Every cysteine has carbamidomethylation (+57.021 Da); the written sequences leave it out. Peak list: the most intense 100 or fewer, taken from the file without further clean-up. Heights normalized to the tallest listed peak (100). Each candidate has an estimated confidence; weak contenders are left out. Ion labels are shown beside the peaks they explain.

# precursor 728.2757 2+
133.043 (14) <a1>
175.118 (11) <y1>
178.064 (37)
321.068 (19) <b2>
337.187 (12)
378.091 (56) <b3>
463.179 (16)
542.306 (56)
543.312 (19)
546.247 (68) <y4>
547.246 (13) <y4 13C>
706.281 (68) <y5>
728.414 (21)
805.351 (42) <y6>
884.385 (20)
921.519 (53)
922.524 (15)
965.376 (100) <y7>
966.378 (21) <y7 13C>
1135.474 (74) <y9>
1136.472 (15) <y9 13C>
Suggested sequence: CCGLCVCPCNR
Reliability: very high
Modifications: only the fixed ones; Molecular formula: C53H90N20O18S5; Error: +1.6 ppm; Matched intensity: 67%; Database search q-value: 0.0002; Neutral mass: 1454.537 Da

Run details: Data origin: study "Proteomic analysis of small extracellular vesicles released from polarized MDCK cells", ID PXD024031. The sample is from Canis lupus familiaris. Conditions of this sample: strain: MDCK; material: small extracellular vesicles (100,000 g pellet) from conditioned medium; medium: culture medium without fetal bovine serum. The digest was prepared with trypsin. Instrument | Q Exactive.